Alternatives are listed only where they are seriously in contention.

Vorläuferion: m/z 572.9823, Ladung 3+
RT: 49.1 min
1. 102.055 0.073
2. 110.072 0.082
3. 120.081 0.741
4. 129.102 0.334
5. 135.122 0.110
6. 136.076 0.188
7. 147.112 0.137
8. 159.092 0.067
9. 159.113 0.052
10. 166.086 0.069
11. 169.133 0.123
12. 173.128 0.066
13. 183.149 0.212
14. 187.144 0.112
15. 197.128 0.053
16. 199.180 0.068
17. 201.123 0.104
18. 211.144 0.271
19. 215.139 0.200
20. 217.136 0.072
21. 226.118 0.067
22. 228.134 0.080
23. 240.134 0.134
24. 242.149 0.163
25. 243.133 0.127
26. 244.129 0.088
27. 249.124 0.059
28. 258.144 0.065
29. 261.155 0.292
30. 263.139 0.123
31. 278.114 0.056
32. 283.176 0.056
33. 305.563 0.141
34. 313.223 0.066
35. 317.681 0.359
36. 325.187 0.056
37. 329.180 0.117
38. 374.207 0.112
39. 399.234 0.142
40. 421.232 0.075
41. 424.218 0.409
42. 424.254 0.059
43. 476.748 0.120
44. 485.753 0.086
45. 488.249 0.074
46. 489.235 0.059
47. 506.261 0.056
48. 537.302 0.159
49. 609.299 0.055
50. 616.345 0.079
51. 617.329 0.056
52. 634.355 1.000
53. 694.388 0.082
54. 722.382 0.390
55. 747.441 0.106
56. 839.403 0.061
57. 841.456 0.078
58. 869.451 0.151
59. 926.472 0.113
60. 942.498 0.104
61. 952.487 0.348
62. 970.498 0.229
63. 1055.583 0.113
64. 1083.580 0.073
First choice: LERPPEFTLPLYNK (confidence 99%)
Modifications: none | Calculated mass: 1715.9247 Da | Error: +0.2 ppm | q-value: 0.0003 | Source protein: Titin (Ttn, A2ASS6) | Residues: 33474-33487 | Order not fixed by the main ion series: L1-E2, P4-E6
Marked peaks: y1+ 147.112, y2+ 261.155, y3+ 424.218, y4+ 537.302, y5+ 634.355, y5++ 317.681, y6+ 747.441, b2+ 243.133, b3+ 399.234, b6+ 722.382, b7+ 869.451, b8+ 970.498, b8++ 485.753, b9+ 1083.580, y1-H2O+ 129.102, y2-NH3+ 244.129, y5-NH3+ 617.329, b4-NH3++ 240.134, b8-H2O+ 952.487, b8-H2O++ 476.748, a2+ 215.139, a6+ 694.388, a7+ 841.456, a8+ 942.498, a9+ 1055.583, LP-CO internal 183.149, LP internal 211.144, FT internal 249.124, YN internal 278.114, PLY internal 374.207, PLYN internal 488.249, E immonium 102.055, F immonium 120.081, Y immonium 136.076

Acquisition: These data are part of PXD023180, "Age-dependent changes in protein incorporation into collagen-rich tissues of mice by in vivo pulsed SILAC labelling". Species sampled: Mus musculus. Bone/cartilage: DTT/IAA, 4 M GuHCl, trypsin; plasma and cryomilled skin: urea/SDS extraction, methanol/chloroform precipitation, trypsin; C18 SPE. Nano-LC (50 cm EASY-Spray, 60 min gradient) on Orbitrap Fusion Lumos or Q Exactive HF. Recorded for this sample: treatment: pulsed SILAC heavy lysine diet. enzyme=trypsin. Peptides were fragmented with HCD.